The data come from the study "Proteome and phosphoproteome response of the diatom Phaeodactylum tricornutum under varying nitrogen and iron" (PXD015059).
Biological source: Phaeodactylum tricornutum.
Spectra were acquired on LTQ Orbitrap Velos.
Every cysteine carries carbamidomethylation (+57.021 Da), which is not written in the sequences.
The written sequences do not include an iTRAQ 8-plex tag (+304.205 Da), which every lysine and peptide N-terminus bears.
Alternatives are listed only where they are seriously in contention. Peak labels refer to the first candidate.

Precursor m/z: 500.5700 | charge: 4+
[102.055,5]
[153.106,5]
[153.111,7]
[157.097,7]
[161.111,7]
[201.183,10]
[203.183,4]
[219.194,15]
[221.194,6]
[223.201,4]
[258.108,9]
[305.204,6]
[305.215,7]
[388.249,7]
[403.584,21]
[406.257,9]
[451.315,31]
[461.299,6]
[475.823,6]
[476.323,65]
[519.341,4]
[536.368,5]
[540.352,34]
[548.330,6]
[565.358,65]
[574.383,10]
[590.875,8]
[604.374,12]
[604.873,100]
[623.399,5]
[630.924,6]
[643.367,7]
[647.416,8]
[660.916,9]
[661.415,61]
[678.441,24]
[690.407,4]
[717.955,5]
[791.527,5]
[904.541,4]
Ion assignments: 451.315 y1 +K; 565.358 y2 +N; 678.441 y3 +I; 791.527 y4 +L; 406.257 b1 +T; 519.341 b2 +L; 476.323 b3++ +K; 540.352 b4++ +Q; 604.873 b5++ +E; 661.415 b6++ +L; 717.955 b7++ +I; 548.330 y2-NH3; 258.108 QE internal; 690.407 KQE internal; 102.055 imm. E; 305.215 tag ion
Suggested sequence: TLKQELINK - confident, 99%
Mods: only the fixed ones
Calculated mass: 1998.2605 Da
Matched intensity: 70%
Cleavages seen: 8 of 8
Precursor neutral mass: 1998.251 Da
Residues the ladder does not order: none